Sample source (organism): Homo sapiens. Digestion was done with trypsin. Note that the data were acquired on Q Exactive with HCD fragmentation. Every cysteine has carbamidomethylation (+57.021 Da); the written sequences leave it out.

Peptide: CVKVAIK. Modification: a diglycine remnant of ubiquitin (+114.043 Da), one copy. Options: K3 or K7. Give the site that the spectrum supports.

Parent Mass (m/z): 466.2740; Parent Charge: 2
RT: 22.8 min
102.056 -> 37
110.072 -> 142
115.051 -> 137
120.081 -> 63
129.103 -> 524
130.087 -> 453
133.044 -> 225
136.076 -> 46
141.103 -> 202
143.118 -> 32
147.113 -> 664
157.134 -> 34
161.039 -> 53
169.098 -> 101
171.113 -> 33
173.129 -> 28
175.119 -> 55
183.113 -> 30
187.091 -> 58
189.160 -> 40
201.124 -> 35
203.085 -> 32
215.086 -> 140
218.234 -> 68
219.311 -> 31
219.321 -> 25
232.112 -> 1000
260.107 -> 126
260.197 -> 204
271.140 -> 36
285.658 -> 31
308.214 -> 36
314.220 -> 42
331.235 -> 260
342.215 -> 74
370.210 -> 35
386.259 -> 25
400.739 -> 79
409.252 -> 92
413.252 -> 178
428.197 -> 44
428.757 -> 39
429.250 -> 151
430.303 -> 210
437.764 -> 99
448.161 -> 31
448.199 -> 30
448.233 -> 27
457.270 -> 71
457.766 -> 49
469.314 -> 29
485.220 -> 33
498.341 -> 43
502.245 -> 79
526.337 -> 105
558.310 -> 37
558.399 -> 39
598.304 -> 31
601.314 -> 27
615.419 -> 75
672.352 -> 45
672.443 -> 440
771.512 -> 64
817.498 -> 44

A modification at K3 accounts for y1 at 147.113, y3 at 331.235 and y4 at 430.303, whereas one at K7 does not. The site is K3: CVK[GG]VAIK.

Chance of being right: 0.99
What each peak is: y1 +K = 147.113; y2 +I = 260.197; y3 +A = 331.235; y4 +V = 430.303; y5 +K[GG] = 672.443; y6 +V = 771.512; y6^2+ = 386.259; b2 +CV = 260.107; b3 +K[GG] = 502.245; b4 +V = 601.314; b5 +A = 672.352; y1-H2O = 129.103; y1-NH3 = 130.087; b3-NH3 = 485.220; a1 = 133.044; a2 = 232.112; precursor-H2O^2+ = 457.270; precursor-NH3^2+ = 457.766; int(VA-CO) = 143.118; int(VA) = 171.113; int(VK[GG]-CO) = 314.220; int(VK[GG]) = 342.215; int(K[GG]VA) = 413.252; int(K[GG]VAI) = 526.337